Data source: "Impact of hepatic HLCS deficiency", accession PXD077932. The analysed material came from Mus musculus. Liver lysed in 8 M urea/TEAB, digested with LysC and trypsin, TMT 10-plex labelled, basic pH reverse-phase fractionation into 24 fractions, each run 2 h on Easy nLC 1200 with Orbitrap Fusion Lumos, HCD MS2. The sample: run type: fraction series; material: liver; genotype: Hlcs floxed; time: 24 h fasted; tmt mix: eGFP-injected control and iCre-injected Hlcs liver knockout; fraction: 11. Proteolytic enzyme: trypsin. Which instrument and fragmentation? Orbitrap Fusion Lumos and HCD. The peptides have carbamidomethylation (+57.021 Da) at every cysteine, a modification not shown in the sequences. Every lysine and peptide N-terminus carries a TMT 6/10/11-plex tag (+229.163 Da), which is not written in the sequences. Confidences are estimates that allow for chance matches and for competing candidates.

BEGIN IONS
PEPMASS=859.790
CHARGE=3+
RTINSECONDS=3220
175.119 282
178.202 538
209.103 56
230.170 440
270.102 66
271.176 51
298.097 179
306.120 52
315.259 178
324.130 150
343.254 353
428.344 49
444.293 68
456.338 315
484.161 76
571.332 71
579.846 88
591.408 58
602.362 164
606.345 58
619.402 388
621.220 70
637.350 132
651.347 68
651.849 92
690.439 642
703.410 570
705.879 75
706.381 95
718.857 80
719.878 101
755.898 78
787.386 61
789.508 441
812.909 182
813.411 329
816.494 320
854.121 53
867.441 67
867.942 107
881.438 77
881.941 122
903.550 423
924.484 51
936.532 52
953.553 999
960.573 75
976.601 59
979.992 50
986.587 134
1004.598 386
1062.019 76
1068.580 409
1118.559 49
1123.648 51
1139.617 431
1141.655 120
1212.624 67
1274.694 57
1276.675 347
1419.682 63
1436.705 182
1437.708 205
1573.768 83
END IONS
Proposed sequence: LLYAVNTHCHADHITGTGVLR (99%)
Elemental formula: C110[13C]4H182N33[15N]O32S; Bonds covered: 17 of 20; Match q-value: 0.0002; Source protein: Persulfide dioxygenase ETHE1, mitochondrial (Ethe1, Q9DCM0); Position in protein: 72-92; Neutral mass: 2576.348 Da; Order taken from the database: G16-T17, G18-L20
Marked peaks:
y9 953.553
b4 690.439
y7 703.410
b5 789.508
cleaved tag 230.170
y11 1139.617
b6 903.550
y10 1068.580
b3 619.402
b7 1004.598
b1 343.254
y12 1276.675
b12^2 isotope 813.411
y8 816.494
b2 456.338
y1 175.119
y13 isotope 1437.708
b12^2 812.909
y13 1436.705
int HC 298.097
a1 315.259
y6 602.362
int HAD 324.130
b7-H2O 986.587
b13^2 isotope 881.941
b8 1141.655
b10^2 719.878
b9^2 isotope 651.849
y14 1573.768
y13^2 718.857
b13^2 881.438
int CHAD 484.161
b8^2 571.332
y4 444.293
b9^2 651.347
int HC-CO 270.102
y13-NH3 1419.682
y14^2 787.386
a7 976.601
a3 591.408
int HA 209.103
precursor-NH3^3 854.121
y9-NH3 936.532
y2-NH3 271.176
b8-H2O 1123.648
y18^2 979.992
a2 428.344